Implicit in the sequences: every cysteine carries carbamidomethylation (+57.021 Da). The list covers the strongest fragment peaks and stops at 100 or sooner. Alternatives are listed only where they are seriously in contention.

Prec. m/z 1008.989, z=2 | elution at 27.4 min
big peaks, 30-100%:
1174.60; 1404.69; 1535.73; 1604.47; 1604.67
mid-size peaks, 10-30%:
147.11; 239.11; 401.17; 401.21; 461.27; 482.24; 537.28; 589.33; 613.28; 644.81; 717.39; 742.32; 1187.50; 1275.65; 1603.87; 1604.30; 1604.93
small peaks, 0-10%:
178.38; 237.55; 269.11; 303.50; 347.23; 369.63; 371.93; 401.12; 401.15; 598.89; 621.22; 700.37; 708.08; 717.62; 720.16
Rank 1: DKTHMETSEQLQQNSLK
How sure: almost certain, 99%
Also possible: -
Molecular formula: C82H137N25O32S
Calculated mass: 2015.9582 Da
Intensity explained: 61%
Bond coverage: 10 of 16
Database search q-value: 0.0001
Order not shown by the fragments: D1-H4, S8-Q10, S15-L16
Interpreted peaks:
1404.69 y12
1535.73 y13
1174.60 y10
239.11 int TH
1275.65 y11
482.24 b4
742.32 b6
1187.50 b10
147.11 y1
717.39 y6
461.27 y4
589.33 y5
613.28 b5
700.37 y6-NH3
269.11 int HM
347.23 y3

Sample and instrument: Biological source: Schistosoma mansoni. Experimental condition: material: esophageal fragment; time: adult, 45 days after mouse infection. The protease used was trypsin.